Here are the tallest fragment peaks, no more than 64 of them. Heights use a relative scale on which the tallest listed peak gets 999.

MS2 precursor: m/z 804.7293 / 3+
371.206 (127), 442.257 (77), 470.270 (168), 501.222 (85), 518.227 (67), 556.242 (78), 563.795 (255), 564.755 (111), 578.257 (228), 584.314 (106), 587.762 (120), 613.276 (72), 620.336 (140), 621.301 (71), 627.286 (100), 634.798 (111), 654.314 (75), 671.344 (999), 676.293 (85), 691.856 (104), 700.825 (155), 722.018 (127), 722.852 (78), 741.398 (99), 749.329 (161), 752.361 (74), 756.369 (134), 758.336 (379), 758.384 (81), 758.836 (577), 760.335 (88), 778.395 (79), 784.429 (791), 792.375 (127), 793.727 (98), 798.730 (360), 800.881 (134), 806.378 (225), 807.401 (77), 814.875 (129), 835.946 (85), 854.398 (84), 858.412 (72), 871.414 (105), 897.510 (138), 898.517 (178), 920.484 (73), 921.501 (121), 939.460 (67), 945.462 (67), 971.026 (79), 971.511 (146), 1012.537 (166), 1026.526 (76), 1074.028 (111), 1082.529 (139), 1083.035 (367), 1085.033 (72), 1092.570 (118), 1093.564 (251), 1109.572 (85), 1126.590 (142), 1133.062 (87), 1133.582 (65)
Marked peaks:
- 371.206: y3 +SHK
- 470.270: y4 +V
- 584.314: y5 +N
- 671.344: y6 +S
- 784.429: y7 +L
- 897.510: y8 +L
- 1012.537: y9 +D
- 1126.590: y10 +N
- 563.795: y10^2+
- 620.336: y11^2+ +L
- 939.460: y17^2+
- 1082.529: y20^2+ +NAT
- 722.018: y20^3+
- 1133.062: y21^2+ +T
- 700.825: b13^2+
- 758.336: b14^2+ +D
- 814.875: b15^2+ +L
- 871.414: b16^2+ +L
- 654.314: y6-17
- 1074.028: y20-17^2+
- 518.227: b5-17
- 578.257: b11-18^2+
- 634.798: b12-18^2+
- 749.329: b14-18^2+
- 798.730: precursor-18^3+
- 758.836: b14^2+ isotope
Shortlist:
1) FTNATHN[Deamidated]LDGTLNDLLSNVSHK	60%
2) FTN[Deamidated]ATHNLDGTLNDLLSNVSHK	35%
The site of the modification is ambiguous.
Measured neutral mass: 2411.166 Da

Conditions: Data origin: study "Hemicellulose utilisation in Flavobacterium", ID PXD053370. The sample was sourced from Flavobacterium sp. F52. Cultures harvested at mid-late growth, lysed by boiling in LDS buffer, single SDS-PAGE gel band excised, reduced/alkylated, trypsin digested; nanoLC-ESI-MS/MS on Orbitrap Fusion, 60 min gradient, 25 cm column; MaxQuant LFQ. Sample details: strain: DSM2064 (UW101); material: whole cells; medium: minimal A medium with xyloglucan. Digestion was done with trypsin. Spectra were acquired on Orbitrap Fusion.